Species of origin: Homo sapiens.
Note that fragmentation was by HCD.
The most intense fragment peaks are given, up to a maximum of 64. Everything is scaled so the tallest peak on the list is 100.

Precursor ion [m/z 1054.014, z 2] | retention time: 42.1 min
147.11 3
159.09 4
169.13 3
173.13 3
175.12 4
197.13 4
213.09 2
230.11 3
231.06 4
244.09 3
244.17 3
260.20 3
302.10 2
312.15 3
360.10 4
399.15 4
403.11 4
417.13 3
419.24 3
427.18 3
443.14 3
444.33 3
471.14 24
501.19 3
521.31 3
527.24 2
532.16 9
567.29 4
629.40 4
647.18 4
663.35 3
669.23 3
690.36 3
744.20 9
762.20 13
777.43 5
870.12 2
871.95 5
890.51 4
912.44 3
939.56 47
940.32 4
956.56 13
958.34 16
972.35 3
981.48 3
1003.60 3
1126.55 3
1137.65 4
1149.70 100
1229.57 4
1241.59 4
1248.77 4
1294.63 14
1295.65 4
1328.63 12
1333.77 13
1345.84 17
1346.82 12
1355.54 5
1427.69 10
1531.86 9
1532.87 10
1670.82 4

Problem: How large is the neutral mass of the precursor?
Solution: The neutral mass is 2106.013 Da, from (m/z − 1.00728) × 2.

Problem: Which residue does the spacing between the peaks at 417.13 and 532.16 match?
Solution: Gap 115.03: aspartate (D), residue mass 115.03.

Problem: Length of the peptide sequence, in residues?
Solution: Number of residues: 20.

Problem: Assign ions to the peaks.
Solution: 147.11 y1 +K, 260.20 y2 +L, 444.33 y4 +AI, 629.40 y6 +NA, 939.56 y9 +PNV, 1149.70 y11 +PL, 1248.77 y12 +V, 1345.84 y13 +P, 231.06 b2 +DD, 360.10 b3 +E, 417.13 b4 +G, 532.16 b5 +D, 647.18 b6 +D, 762.20 b7 +D, 958.34 b9 +PV, 744.20 b7-H2O, 940.32 b9-H2O, 169.13 internal PV-CO, 197.13 internal PV, 213.09 internal DP, 302.10 internal DEG, 403.11 internal GDDD, 427.18 internal DDPV, 443.14 internal DDDP, 521.31 internal PLPNV, 567.29 internal PNVNAA

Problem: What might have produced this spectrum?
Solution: DDEGDDDPVPLPNVNAAILK, 99%

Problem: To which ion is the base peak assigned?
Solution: The ion observed at m/z 1149.70 is y11. It represents the last 11 residues (PLPNVNAAILK), charge 1+.